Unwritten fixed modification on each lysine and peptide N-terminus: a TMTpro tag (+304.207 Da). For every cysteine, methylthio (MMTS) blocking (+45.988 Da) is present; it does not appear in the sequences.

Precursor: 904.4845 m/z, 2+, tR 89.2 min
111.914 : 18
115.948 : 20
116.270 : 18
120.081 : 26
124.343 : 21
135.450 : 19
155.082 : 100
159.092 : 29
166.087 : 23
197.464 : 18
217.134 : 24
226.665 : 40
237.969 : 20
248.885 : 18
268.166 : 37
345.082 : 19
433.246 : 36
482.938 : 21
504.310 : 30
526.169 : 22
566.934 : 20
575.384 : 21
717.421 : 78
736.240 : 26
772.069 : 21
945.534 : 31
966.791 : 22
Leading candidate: AAGVNVEPFWPGLF
ID confidence: 80%
Lower-ranked matches: another sequence or form, 20%
Peak annotations: Imm-F 120.081 | Imm-W 159.092 | y1 166.087 | internal PGL 268.166 | y4 433.246 | b3 504.310 | b5 717.421 | b7 945.534

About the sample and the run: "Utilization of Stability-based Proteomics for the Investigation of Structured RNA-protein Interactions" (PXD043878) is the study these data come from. The material is from Homo sapiens. Conditions of this sample: strain: LNCaP; material: nuclear lysate. Peptides were produced with trypsin as the protease. Acquisition: HCD on Orbitrap Exploris 480.